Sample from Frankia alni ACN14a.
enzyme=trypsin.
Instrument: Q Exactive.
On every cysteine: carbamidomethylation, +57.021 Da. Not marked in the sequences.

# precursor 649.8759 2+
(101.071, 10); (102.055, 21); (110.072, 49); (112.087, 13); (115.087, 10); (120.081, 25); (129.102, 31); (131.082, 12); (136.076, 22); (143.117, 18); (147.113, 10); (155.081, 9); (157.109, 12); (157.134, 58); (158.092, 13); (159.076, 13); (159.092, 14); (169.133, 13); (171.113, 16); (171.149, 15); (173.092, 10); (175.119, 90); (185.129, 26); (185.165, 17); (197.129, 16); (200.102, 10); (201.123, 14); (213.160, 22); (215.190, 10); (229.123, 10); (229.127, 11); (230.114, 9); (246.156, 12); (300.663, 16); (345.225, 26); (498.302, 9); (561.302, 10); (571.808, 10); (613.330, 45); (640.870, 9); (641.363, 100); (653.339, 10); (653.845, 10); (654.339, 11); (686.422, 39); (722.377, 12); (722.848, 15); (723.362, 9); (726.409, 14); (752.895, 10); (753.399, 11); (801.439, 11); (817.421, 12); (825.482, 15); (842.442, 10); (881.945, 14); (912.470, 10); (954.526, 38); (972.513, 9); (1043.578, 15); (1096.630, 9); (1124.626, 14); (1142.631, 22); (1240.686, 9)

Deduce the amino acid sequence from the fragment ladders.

The precursor appears at m/z 649.8759 with charge 2+; its neutral mass is 1297.737 Da.

We read the y series from the C-terminus, starting from water plus a proton (19.018):
y1 175.119: +156.101 = R
y2 246.156: +71.037 = A
y3 345.225: +99.069 = V
y? 686.422: +341.197 = a gap (residues unknown)
y? 801.439: +115.017 = D
y? 1043.578: +242.139 = perhaps E + L/I, or K + N (order unknown)
y? 1142.631: +99.053 = V
From: last y ion; to: whole peptide (MH+); difference: 156.11 = R

b series, N-terminal residue first, counted from a proton (1.007):
b? 498.302: +497.295 = a gap (residues unknown)
b? 613.330: +115.028 = D
b? 726.409: +113.079 = L/I
b? 825.482: +99.073 = V
b? 954.526: +129.044 = E
b? 1124.626: +170.100 = perhaps A + V, or G + L/I (order unknown)
From the final b ion to the whole peptide (MH+ minus water): 156.11 = R

The steps fix RV{242.139}DLVEVAR, where a mass stands for residues that they leave open. Mass does not tell L from I, so L stands for either.

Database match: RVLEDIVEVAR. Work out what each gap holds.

242.139 = LE (calculated 242.127)
Total: 1297.735 Da calculated, 1297.737 Da from the precursor.

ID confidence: 0.99
Fragment ions:
- Imm-E, 102.055
- Imm-R-NH3, 112.087
- internal-VA-CO, 143.117
- y1-H2O, 157.109
- y1-NH3, 158.092
- internal-VA, 171.113
- y1, 175.119
- internal-VL-CO, 185.165
- internal-VL, 213.160
- y2-NH3, 229.127
- y2, 246.156
- y3, 345.225
- b4, 498.302
- b5, 613.330
- precursor-H2O++, 640.870
- precursor-NH3++, 641.363
- y6, 686.422
- b6, 726.409
- y7, 801.439
- b7, 825.482
- y8-H2O, 912.470
- b8, 954.526
- y9, 1043.578
- a10, 1096.630
- b10, 1124.626
- y10, 1142.631